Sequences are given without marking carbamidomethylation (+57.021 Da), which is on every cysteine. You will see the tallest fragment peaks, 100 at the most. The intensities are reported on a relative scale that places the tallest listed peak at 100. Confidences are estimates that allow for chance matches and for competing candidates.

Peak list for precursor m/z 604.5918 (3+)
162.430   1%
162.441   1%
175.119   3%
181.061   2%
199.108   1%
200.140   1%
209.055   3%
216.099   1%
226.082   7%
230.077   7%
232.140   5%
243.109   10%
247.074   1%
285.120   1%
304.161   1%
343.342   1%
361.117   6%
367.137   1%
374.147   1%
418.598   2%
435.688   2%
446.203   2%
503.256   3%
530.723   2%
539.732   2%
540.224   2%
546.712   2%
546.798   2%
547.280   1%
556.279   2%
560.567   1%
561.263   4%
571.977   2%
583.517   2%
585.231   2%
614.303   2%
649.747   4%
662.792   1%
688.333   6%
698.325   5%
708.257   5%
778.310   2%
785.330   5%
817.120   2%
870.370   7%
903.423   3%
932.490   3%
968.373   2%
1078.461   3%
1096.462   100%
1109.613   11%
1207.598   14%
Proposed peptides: {"NQMDNIPEGDHGDQNK": "strong"}
PTMs: none; Chemical formula: C71H110N24O30S; Calculated monoisotopic mass: 1810.7540 Da; Error: -0.3 ppm; Matched intensity: 62%; Backbone bonds with an ion: 6 of 15; Residues the ladder does not order: N1-Q2, D4-I6, P7-E8, G9-D10, G12-K16
Peak identities: 1096.462 y10, 243.109 b2, 226.082 b2-NH3, 230.077 internal DN, 870.370 y8, 361.117 internal MDN, 785.330 y14++, 698.325 y6, 561.263 y5, 1078.461 y10-H2O, 540.224 y10-NH3++, 539.732 y10-H2O++, 435.688 y8++, 247.074 internal MD, 367.137 internal GDHG, 374.147 b3

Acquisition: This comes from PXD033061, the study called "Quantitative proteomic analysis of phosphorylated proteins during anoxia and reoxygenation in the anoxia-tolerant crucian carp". Species: Carassius carassius. The sample: material: brain; extract: phosphopeptides (TiO2 enrichment). Protein digestion was performed with trypsin. Instrument: Q Exactive.